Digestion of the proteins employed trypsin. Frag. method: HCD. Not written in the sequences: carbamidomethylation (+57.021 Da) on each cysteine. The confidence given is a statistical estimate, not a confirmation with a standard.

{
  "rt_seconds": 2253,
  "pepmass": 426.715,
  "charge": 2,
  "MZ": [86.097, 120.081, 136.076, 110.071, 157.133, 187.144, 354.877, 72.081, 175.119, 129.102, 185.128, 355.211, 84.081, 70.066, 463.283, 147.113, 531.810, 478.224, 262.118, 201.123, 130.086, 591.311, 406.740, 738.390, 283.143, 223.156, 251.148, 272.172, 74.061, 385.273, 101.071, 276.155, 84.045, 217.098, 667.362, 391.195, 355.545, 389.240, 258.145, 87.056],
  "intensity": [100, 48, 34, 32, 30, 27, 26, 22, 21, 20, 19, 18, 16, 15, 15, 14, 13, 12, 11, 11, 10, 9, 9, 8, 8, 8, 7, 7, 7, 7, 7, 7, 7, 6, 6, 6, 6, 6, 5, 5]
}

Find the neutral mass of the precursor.
The m/z less the proton mass (1.00728), all multiplied by 2, is 851.415 Da.

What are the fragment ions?
  74.06 immonium T
  86.10 immonium L/I
  87.06 immonium N
  120.08 immonium F
  175.12 y1
  262.12 b2
  391.20 y3
  478.22 y4
  591.31 y5

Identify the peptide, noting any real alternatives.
{"FNISTDR": "confident, 98%"}

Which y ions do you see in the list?
y1, y3, y4 and y5.

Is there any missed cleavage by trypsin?
Zero missed sites.

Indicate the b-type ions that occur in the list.
b2.

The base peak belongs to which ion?
The ion immonium L/I accounts for m/z 86.097: the immonium ion of leucine or isoleucine.